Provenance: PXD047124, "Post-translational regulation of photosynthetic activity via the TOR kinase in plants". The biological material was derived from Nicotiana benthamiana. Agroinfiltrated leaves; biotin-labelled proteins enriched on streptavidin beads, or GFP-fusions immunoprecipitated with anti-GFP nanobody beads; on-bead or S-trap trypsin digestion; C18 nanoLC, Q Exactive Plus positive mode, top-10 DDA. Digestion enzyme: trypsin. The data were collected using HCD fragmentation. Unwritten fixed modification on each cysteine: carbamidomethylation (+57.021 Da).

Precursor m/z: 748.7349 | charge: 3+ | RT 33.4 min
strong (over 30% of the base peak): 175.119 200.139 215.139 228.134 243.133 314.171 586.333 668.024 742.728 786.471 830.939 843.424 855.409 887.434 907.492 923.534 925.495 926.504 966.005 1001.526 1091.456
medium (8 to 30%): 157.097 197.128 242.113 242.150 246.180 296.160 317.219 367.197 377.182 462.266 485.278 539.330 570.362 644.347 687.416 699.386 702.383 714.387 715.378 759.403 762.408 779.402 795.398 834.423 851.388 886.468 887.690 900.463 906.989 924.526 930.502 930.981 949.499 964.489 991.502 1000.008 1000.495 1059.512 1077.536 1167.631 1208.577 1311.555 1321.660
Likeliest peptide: ELAAAQHDLQMLHVQIEAVK
Estimated probability: 0.99
Modifications: none | Error: +4.3 ppm | Intensity explained: 55% | Backbone bonds with an ion: 13 of 19 | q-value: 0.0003 | Source protein: Protein FLX-like 2 (LOC104228826, A0A1U7WZN3) | Position in protein: 92-111
Fragment ions: 215.14 (a2) | 742.73 (precursor-18^3) | 786.47 (y7) | 830.94 (y14^2) | 923.53 (y8) | 1001.53 (y18^2) | 243.13 (b2) | 843.42 (b15^2) | 228.13 (int(VQ)) | 966.01 (y17^2) | 314.17 (b3) | 200.14 (int(VQ-28)) | 668.02 (y18^3) | 462.27 (y8^2) | 296.16 (b3-18) | 687.42 (y6) | 930.50 (y16^2) | 964.49 (b17^2) | 246.18 (y2) | 644.35 (y17^3) | 886.47 (y15-17^2) | 1077.54 (b10) | 991.50 (b18-17^2) | 1000.01 (b18^2) | 367.20 (b4-18) | 1059.51 (b10-18) | 1321.66 (b12) | 1208.58 (b11) | 762.41 (y13^2) | 242.15 (int(LQ)) | 779.40 (b14^2) | 834.42 (b15-18^2) | 317.22 (y3)